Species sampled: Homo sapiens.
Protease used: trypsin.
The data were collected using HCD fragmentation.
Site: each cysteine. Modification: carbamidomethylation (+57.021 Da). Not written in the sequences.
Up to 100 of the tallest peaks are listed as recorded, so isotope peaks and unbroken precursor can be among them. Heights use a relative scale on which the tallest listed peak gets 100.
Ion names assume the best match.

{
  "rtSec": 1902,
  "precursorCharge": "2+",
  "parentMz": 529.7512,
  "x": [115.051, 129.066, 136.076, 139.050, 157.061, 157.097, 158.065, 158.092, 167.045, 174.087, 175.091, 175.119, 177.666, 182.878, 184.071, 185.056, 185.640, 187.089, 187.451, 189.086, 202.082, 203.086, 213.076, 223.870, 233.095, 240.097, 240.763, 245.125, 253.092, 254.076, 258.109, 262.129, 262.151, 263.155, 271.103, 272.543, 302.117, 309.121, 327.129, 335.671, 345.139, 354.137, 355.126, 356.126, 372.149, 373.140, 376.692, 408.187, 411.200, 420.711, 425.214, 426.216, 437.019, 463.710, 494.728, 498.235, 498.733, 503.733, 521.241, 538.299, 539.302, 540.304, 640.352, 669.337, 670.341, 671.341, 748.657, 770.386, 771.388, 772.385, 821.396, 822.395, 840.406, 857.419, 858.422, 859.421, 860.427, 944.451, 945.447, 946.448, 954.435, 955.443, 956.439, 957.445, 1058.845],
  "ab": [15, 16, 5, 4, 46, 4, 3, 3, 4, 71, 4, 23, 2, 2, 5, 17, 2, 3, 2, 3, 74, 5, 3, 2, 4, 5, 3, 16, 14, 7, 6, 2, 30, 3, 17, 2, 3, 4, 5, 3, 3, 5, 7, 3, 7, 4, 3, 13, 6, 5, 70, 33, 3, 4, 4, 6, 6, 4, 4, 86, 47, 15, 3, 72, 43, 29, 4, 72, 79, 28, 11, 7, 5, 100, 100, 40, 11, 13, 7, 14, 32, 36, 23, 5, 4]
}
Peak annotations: 136.076 imm Y, 158.092 y1-17, 174.087 a2, 175.091 a2 iso1, 175.119 y1, 184.071 b2-18, 185.056 b2-17, 189.086 int(ST), 202.082 b2, 203.086 b2 iso1, 233.095 int(TM), 245.125 y2-17, 262.151 y2, 263.155 y2 iso1, 271.103 b3-18, 372.149 b4-18, 373.140 b4-17, 376.692 y6-18^2+, 408.187 y3-17, 425.214 y3, 426.216 y3 iso1, 521.241 precursor-17^2+, 538.299 y4, 539.302 y4 iso1, 540.304 y4 iso2, 669.337 y5, 670.341 y5 iso1, 671.341 y5 iso2, 770.386 y6, 857.419 y7, 858.422 y7 iso1, 859.421 y7 iso2, 860.427 y7 iso3, 944.451 y8, 945.447 y8 iso1
ID: NSSTMLYSR (very high, 99%)
Mods: none
Formula: C43H71N13O16S
Error: +1.5 ppm
Share of listed intensity explained: 69%
Protein match: Rho guanine nucleotide exchange factor 26 (ARHGEF26, Q96DR7)
Taxon: Homo sapiens
Neutral mass: 1057.488 Da
Order taken from the database: none